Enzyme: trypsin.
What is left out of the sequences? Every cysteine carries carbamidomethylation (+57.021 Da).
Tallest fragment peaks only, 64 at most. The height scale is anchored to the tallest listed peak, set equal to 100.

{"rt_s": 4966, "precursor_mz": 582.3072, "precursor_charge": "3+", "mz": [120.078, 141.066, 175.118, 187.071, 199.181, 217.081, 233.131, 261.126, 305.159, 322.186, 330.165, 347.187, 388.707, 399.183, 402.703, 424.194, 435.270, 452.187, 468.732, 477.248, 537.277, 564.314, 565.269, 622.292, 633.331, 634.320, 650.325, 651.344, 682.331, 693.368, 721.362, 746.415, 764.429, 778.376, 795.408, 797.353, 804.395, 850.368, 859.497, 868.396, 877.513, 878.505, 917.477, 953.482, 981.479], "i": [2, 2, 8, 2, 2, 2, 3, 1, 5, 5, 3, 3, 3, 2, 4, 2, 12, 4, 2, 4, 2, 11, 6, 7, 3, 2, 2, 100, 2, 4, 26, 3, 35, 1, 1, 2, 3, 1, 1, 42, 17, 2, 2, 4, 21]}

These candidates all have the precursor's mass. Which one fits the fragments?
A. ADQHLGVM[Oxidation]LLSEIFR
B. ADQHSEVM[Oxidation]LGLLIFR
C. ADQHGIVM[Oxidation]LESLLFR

It is A, ADQHLGVM[Oxidation]LLSEIFR. Totals of matched b and y ions: 14 for A, 5 for B and 11 for C.

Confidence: secure, 99%
Assigned peaks: {"y1": 175.118, "b2": 187.071, "int(SE)": 217.081, "int(M[Oxidation]L-CO)": 233.131, "int(M[Oxidation]L)": 261.126, "y2-NH3": 305.159, "y2": 322.186, "int(LSE)": 330.165, "a4": 424.194, "y3": 435.270, "b4": 452.187, "a5": 537.277, "y4": 564.314, "b5": 565.269, "b6": 622.292, "y5-H2O": 633.331, "y5-NH3": 634.320, "y5": 651.344, "a7": 693.368, "b7": 721.362, "y6-H2O": 746.415, "y6": 764.429, "b8-CH4SO": 804.395, "y7-H2O": 859.497, "b8": 868.396, "y7": 877.513, "b9-CH4SO": 917.477, "a9": 953.482, "b9": 981.479}